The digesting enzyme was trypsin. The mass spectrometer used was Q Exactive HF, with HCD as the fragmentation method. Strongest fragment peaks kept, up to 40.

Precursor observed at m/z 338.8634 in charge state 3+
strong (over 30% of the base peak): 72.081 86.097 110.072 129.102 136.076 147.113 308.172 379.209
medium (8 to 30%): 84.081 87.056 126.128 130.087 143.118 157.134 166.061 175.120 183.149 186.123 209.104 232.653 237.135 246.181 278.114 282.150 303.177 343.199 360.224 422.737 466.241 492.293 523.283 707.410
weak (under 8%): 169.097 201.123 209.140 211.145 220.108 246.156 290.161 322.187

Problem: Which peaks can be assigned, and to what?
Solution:
147.113 → y(1) +K
246.181 → y(2) +V
360.224 → y(3) +N
523.283 → y(4) +Y
707.410 → y(6) +AL
422.737 → y(7)++ +H
308.172 → b(3) +AVH
379.209 → b(4) +A
492.293 → b(5) +L
129.102 → y(1)-H2O
130.087 → y(1)-NH3
343.199 → y(3)-NH3
290.161 → b(3)-H2O
143.118 → a(2)
209.104 → HA internal
209.140 → VH-CO internal
237.135 → VH internal
278.114 → YN internal
322.187 → HAL internal
72.081 → imm(V)
84.081 → imm(K-NH3)
86.097 → imm(L/I)
87.056 → imm(N)
110.072 → imm(H)
136.076 → imm(Y)

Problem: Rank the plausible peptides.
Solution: AVHALYNVK (0.99)

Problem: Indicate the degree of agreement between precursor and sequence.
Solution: The error is +2.5 ppm relative to the theoretical m/z of 338.8625.

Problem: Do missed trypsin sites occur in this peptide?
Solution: None.